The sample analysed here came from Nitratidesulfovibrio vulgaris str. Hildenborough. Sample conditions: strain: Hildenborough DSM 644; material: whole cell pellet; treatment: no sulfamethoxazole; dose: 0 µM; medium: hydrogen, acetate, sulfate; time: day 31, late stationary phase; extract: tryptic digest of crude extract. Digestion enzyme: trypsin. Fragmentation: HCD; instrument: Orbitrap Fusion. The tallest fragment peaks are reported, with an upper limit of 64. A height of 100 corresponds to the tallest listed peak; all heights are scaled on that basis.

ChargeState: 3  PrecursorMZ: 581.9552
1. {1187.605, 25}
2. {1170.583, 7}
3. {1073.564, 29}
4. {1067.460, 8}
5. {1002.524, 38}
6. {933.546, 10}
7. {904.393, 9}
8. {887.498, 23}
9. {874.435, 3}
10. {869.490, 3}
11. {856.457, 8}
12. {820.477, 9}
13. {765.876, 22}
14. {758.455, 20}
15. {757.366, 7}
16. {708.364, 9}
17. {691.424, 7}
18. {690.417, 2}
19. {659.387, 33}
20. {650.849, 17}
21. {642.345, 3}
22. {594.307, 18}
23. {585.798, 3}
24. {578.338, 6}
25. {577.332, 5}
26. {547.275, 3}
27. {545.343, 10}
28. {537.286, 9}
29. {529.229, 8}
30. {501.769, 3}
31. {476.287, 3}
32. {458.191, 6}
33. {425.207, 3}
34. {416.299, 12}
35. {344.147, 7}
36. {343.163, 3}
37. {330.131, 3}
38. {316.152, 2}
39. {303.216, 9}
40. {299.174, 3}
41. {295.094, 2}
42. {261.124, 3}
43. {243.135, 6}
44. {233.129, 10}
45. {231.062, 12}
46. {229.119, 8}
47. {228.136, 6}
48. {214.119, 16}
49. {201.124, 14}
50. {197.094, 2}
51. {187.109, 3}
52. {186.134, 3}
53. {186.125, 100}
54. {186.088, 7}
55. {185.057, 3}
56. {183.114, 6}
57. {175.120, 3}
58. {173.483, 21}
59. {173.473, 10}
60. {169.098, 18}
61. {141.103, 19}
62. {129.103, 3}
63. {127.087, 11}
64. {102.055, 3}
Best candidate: NVDDLNADEVNEIRK
Probability correct: 99%
Calculated mass: 1742.8435 Da | Mass error: +0.2 ppm | Share of listed intensity explained: 72% | Backbone bonds with an ion: 12 of 14 | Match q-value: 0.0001 | From protein: Small ribosomal subunit protein uS13 (rpsM, Q72CF7) | Protein positions: 44-58 | Order not shown by the fragments: N1-V2, R14-K15
Assigned peaks: E immonium = 102.055; y1-H2O = 129.103; NA internal = 186.088; a2 = 186.125; b2-NH3 = 197.094; DL-CO internal = 201.124; b2 = 214.119; LN internal = 228.136; DL internal = 229.119; DD internal = 231.062; EI internal = 243.135; LNA internal = 299.174; y2 = 303.216; VDD internal = 330.131; DLN internal = 343.163; DDL internal = 344.147; y3 = 416.299; DDLN internal = 458.191; y8++ = 501.769; y9++ = 537.286; y4 = 545.343; y10-NH3++ = 585.798; y10++ = 594.307; y11++ = 650.849; y5 = 659.387; y12++ = 708.364; y13-NH3++ = 757.366; y6 = 758.455; y13++ = 765.876; y7-H2O = 869.490; y7 = 887.498; y8 = 1002.524; b10-H2O = 1067.460; y9 = 1073.564; y10-NH3 = 1170.583; y10 = 1187.605